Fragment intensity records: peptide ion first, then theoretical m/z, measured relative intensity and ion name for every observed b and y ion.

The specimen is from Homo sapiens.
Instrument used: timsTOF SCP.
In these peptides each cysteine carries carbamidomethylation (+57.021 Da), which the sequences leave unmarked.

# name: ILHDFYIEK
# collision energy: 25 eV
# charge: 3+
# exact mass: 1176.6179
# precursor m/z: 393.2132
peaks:
240.134,"92" [b4(2+)] 276.155,"74" [y2] 364.234,"64" [b3]
389.239,"15" [y3] 476.232,"63" [y7(2+)] 479.261,"60" [b4]
532.774,"84" [y8(2+)] 552.303,"43" [y4] 626.330,"67" [b5]
699.371,"42" [y5] 789.393,"100" [b6] 814.398,"83" [y6]
951.457,"43" [y7]
$$$$

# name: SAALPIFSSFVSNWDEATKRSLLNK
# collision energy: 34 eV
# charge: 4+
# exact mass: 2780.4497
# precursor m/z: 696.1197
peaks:
230.114,"55" [b3] 343.198,"70" [b4] 553.334,"73" [b6]
637.857,"100" [y11(2+)] 730.896,"65" [y12(2+)] 787.918,"76" [y13(2+)]
831.434,"86" [y14(2+)] 858.552,"49" [y7] 874.467,"33" [b9]
1115.069,"45" [y19(2+)]
$$$$

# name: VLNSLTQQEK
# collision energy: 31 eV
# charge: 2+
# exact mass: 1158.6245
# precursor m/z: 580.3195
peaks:
276.155,"36" [y2] 327.203,"37" [b3] 404.214,"42" [y3]
414.235,"41" [b4] 532.273,"52" [y4] 633.320,"50" [y5]
746.404,"35" [y6] 756.425,"27" [b7] 833.436,"28" [y7]
947.479,"100" [y8] 1060.563,"19" [y9]
$$$$

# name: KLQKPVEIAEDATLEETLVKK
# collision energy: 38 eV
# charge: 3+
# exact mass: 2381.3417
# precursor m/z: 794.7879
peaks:
275.208,"43" [y2] 370.245,"42" [b3] 374.276,"60" [y3]
412.255,"29" [b7(2+)] 423.750,"54" [y7(2+)] 468.797,"49" [b8(2+)]
480.292,"99" [y8(2+)] 498.340,"54" [b4] 504.316,"58" [b9(2+)]
530.816,"47" [y9(2+)] 566.335,"54" [y10(2+)] 568.837,"54" [b10(2+)]
588.408,"23" [y5] 595.393,"39" [b5] 623.848,"48" [y11(2+)]
626.351,"61" [b11(2+)] 661.869,"100" [b12(2+)] 688.369,"66" [y12(2+)]
712.393,"48" [b13(2+)] 717.451,"22" [y6] 723.888,"79" [y13(2+)]
768.935,"60" [b14(2+)] 780.430,"57" [y14(2+)] 823.504,"32" [b7]
833.457,"33" [b15(2+)] 846.493,"6" [y7] 936.588,"35" [b8]
943.012,"52" [y17(2+)] 948.502,"38" [b17(2+)] 959.577,"40" [y8]
1007.059,"54" [y18(2+)] 1007.625,"44" [b9] 1054.578,"37" [b19(2+)]
1060.625,"33" [y9] 1071.089,"53" [y19(2+)] 1127.631,"23" [y20(2+)]
1131.662,"16" [y10] 1136.667,"27" [b10] 1246.689,"32" [y11]
1251.694,"35" [b11] 1322.731,"24" [b12] 1375.731,"50" [y12]
1423.779,"31" [b13]
$$$$

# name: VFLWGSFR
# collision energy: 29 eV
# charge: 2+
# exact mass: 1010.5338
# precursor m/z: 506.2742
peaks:
247.144,"44" [b2] 466.241,"43" [y4] 652.320,"100" [y5]
765.404,"29" [y6] 912.473,"33" [y7]
$$$$

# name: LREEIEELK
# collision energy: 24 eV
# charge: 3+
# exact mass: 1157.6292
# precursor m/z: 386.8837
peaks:
260.197,"42" [y2] 270.192,"53" [b2] 385.706,"12" [b6(2+)]
389.239,"46" [y3] 399.235,"52" [b3] 518.282,"53" [y4]
528.278,"100" [b4] 641.362,"39" [b5]
$$$$

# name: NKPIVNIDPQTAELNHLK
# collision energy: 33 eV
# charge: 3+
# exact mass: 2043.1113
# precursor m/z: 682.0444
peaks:
243.145,"76" [b2] 333.700,"89" [b6(2+)] 453.282,"59" [b4]
463.259,"68" [y8(2+)] 511.299,"80" [y4] 527.288,"69" [y9(2+)]
552.350,"45" [b5] 575.814,"100" [y10(2+)] 624.383,"88" [y5]
666.393,"29" [b6] 689.870,"64" [y12(2+)] 710.875,"91" [b13(2+)]
746.891,"72" [y13(2+)] 753.425,"38" [y6] 779.477,"45" [b7]
796.426,"75" [y14(2+)] 824.439,"35" [b15(2+)] 824.462,"45" [y7]
892.968,"53" [b16(2+)] 894.504,"58" [b8] 901.494,"44" [y16(2+)]
925.510,"41" [y8] 1053.569,"15" [y9] 1150.621,"17" [y10]
1265.648,"36" [y11]
$$$$

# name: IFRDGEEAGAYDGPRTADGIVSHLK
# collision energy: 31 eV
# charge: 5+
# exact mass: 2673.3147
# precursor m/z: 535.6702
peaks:
260.197,"54" [y2] 397.256,"59" [y3] 417.261,"28" [b3]
459.719,"52" [b8(2+)] 470.267,"24" [y9(2+)] 484.288,"100" [y4]
488.230,"66" [b9(2+)] 532.288,"85" [b4] 583.356,"67" [y5]
589.309,"50" [b5] 605.280,"50" [b11(2+)] 647.367,"55" [y12(2+)]
675.878,"53" [y13(2+)] 696.440,"41" [y6] 718.352,"24" [b6]
733.392,"80" [y14(2+)] 753.462,"35" [y7] 814.923,"78" [y15(2+)]
847.394,"50" [b7] 918.432,"53" [b8] 939.526,"14" [y9]
961.437,"51" [b18(2+)] 975.453,"31" [b9] 989.948,"57" [b19(2+)]
1046.490,"36" [b10]
$$$$

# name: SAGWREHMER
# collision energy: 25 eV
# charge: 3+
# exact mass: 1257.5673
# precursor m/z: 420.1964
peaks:
304.162,"91" [y2] 435.202,"49" [y3] 522.246,"78" [y7(2+)]
550.756,"100" [y8(2+)] 572.261,"73" [y4] 586.275,"71" [y9(2+)]
701.304,"45" [y5]
$$$$

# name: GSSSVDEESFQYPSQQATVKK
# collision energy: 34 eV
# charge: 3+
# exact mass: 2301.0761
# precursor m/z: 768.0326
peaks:
418.193,"100" [b5] 475.324,"65" [y4] 493.785,"71" [y9(2+)]
533.220,"59" [b6] 575.317,"99" [y10(2+)] 662.263,"30" [b7]
674.420,"69" [y6] 712.880,"81" [y12(2+)] 820.918,"84" [y14(2+)]
878.337,"20" [b9] 885.439,"94" [y15(2+)] 942.952,"91" [y16(2+)]
986.563,"77" [y9] 992.487,"20" [y17(2+)] 1036.003,"72" [y18(2+)]
1079.519,"81" [y19(2+)]
$$$$

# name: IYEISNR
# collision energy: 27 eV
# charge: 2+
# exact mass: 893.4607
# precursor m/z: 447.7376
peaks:
277.155,"45" [b2] 289.162,"17" [y2] 376.194,"30" [y3]
406.197,"21" [b3] 489.278,"55" [y4] 618.321,"100" [y5]
781.384,"55" [y6]
$$$$

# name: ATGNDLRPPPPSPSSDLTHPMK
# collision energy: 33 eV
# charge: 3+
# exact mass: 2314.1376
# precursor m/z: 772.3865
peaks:
344.156,"51" [b4] 375.206,"41" [y3] 413.214,"56" [b8(2+)]
459.183,"45" [b5] 461.741,"55" [b9(2+)] 508.247,"65" [y9(2+)]
510.267,"56" [b10(2+)] 512.265,"36" [y4] 556.774,"47" [y10(2+)]
558.793,"68" [b11(2+)] 572.267,"42" [b6] 602.309,"51" [b12(2+)]
613.313,"45" [y5] 726.397,"13" [y6] 728.369,"33" [b7]
745.869,"45" [y14(2+)] 794.395,"49" [y15(2+)] 795.381,"100" [b16(2+)]
825.421,"45" [b8] 841.424,"18" [y7] 902.447,"41" [b18(2+)]
922.474,"39" [b9] 928.988,"39" [y17(2+)] 970.977,"20" [b19(2+)]
986.501,"57" [y18(2+)] 1015.488,"17" [y9] 1072.034,"35" [y20(2+)]
1112.541,"24" [y10] 1199.573,"23" [y11] 1203.612,"32" [b12]
1296.625,"21" [y12] 1300.664,"5" [b13]
$$$$

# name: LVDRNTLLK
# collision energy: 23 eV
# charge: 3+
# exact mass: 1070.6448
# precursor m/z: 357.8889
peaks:
260.197,"63" [y2] 373.281,"63" [y3] 406.735,"41" [b7(2+)]
430.253,"90" [y7(2+)] 479.788,"100" [y8(2+)] 588.372,"37" [y5]
598.331,"11" [b5] 699.378,"56" [b6] 812.462,"59" [b7]
859.500,"85" [y7]
$$$$